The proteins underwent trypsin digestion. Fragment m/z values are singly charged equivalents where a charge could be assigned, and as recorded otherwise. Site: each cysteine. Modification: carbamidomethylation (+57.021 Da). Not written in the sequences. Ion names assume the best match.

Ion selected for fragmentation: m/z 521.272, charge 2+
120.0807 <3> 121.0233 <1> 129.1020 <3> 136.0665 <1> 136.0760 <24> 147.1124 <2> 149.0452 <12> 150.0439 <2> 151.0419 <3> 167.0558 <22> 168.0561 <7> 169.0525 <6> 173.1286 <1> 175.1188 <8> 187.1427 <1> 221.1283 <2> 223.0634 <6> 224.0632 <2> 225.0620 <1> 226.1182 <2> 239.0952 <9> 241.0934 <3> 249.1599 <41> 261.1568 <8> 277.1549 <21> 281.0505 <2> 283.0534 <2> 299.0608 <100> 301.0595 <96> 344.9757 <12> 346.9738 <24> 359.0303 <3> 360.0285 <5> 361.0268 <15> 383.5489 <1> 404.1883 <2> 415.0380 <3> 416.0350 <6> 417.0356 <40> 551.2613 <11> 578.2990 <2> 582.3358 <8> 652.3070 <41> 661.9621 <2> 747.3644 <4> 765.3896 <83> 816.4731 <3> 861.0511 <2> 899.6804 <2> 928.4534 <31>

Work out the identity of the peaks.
{"120.0807": "immonium F", "136.0760": "immonium Y", "175.1188": "y1", "249.1599": "a2", "277.1549": "b2", "404.1883": "y3", "551.2613": "y4", "652.3070": "y5", "765.3896": "y6", "928.4534": "y7"}

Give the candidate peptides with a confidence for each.
IYLTFNDR [very high, 99%]

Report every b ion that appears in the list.
b2.

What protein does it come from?
Probable ATP-dependent RNA helicase spindle-E (LOC113498636, A0A7E5W1P0, Trichoplusia ni), residues 822 to 829.

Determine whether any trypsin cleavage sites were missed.
No site was missed.